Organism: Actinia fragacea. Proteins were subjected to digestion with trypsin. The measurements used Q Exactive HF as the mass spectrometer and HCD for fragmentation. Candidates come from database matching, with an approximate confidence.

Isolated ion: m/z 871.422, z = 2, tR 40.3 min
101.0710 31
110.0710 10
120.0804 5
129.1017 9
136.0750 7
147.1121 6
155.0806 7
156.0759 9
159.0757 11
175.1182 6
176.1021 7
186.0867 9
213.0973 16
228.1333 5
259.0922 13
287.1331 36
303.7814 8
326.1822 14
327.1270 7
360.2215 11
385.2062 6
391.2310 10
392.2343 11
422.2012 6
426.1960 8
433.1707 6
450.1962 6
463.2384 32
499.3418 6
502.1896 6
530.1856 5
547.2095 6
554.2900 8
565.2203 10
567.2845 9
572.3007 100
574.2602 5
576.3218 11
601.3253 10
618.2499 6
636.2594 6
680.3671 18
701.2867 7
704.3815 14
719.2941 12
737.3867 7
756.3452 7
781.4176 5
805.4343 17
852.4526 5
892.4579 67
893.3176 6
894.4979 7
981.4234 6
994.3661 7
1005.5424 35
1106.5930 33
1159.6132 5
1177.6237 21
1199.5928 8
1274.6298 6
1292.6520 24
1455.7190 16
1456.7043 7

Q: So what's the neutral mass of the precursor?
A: 1740.829 Da = 2 × (m/z − 1.00728).

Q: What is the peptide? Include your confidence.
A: TGQYDATISTGAIHIGH
Chance of being right: 0.99
Also possible: none

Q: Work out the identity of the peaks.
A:
156.0759 → y1
213.0973 → y2
326.1822 → y3
463.2384 → y4
576.3218 → y5
704.3815 → y7
805.4343 → y8
892.4579 → y9
1005.5424 → y10
1106.5930 → y11
1177.6237 → y12
1292.6520 → y13
1455.7190 → y14
159.0757 → b2
287.1331 → b3
450.1962 → b4
565.2203 → b5
636.2594 → b6
1159.6132 → y12-H2O
433.1707 → b4-NH3
547.2095 → b5-H2O
618.2499 → b6-H2O
719.2941 → b7-H2O
422.2012 → a4
186.0867 → internal-GQ
101.0710 → imm(Q)
110.0710 → imm(H)
136.0750 → imm(Y)

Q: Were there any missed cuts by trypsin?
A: None.

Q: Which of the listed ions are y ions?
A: y1, y2, y3, y4, y5, y7, y8, y9, y10, y11, y12, y13 and y14.

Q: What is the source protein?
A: Methyltransferase-like protein 27 (LOC116301139, A0A6P8IHB2, Actinia tenebrosa), residues 128 to 144.

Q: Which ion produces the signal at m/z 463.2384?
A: The ion at m/z 463.2384 is y4, corresponding to the last 4 residues (HIGH), charge 1+.